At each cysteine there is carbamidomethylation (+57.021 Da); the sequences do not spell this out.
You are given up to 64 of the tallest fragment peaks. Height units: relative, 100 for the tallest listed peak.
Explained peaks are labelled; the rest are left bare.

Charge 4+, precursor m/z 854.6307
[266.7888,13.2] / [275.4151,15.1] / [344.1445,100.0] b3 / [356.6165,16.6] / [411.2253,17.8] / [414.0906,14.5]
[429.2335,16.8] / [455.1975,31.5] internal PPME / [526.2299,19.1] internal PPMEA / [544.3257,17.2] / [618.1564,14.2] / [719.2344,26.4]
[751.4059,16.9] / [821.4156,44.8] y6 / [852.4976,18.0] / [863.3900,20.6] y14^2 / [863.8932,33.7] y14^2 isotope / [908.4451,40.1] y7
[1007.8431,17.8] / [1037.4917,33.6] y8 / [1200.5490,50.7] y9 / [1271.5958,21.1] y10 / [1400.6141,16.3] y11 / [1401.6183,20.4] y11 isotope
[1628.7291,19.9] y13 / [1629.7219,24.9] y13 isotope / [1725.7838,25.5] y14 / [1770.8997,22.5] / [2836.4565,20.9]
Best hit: IDDIYGDQHLVCTCPPMEAYESPYEEKR
Assignment confidence: 0.90
Formula: C147H219N37O51S3
Precursor mass error: +2.8 ppm
Explained intensity: 67%
Bond coverage: 9 of 27
Organism: Dicentrarchus labrax
Measured neutral mass: 3414.494 Da

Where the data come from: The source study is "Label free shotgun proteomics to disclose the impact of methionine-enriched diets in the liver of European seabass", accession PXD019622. The sample derives from Dicentrarchus labrax. The sample: material: liver; time: 85 days of feeding. Digestion: trypsin. Measured on Q Exactive.